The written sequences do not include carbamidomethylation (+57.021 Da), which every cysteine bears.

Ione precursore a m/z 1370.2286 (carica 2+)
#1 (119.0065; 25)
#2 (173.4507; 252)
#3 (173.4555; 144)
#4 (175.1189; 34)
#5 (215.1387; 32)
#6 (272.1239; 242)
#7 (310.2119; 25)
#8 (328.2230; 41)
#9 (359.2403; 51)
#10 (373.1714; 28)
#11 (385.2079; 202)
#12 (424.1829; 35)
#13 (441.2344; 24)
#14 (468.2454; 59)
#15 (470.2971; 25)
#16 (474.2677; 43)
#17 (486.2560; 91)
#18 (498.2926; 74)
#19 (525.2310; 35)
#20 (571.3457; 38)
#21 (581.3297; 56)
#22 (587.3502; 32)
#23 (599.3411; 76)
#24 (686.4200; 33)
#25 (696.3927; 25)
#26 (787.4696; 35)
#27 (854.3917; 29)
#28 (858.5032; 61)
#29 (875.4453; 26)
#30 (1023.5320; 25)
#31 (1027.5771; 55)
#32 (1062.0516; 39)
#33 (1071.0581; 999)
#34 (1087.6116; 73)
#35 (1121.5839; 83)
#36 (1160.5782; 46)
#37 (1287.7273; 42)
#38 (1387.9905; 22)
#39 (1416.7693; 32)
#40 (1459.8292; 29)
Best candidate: DGVLITPPNDTSLESITQATVLDLAR (confident)
Modified residues: none; Molecular formula: C118H199N31O43; Monoisotopic mass: 2738.4338 Da; Mass error: +3.2 ppm; Share of listed intensity explained: 74%; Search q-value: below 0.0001
Marked peaks: 175.1189 -> y1+ | 215.1387 -> int IT | 272.1239 -> b3+ | 310.2119 -> int LIT-H2O | 328.2230 -> int LIT | 359.2403 -> y3+ | 385.2079 -> b4+ | 424.1829 -> int PPND | 470.2971 -> a5+ | 474.2677 -> y4+ | 498.2926 -> b5+ | 525.2310 -> int PPNDT | 571.3457 -> a6+ | 581.3297 -> b6-H2O+ | 587.3502 -> y5+ | 599.3411 -> b6+ | 686.4200 -> y6+ | 696.3927 -> b7+ | 787.4696 -> y7+ | 858.5032 -> y8+ | 1062.0516 -> y20-H2O++ | 1071.0581 -> y20++ | 1087.6116 -> y10+ | 1121.5839 -> y21++ | 1287.7273 -> y12+ | 1416.7693 -> y13+

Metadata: The study covers Sulfurospirillum multivorans and Sulfurospirillum cavolei NBRC 109482. Experimental condition: material: cells; extract: crude extract, short SDS gel cleanup. The digesting enzyme was trypsin. Run on Orbitrap Fusion, fragmented with HCD.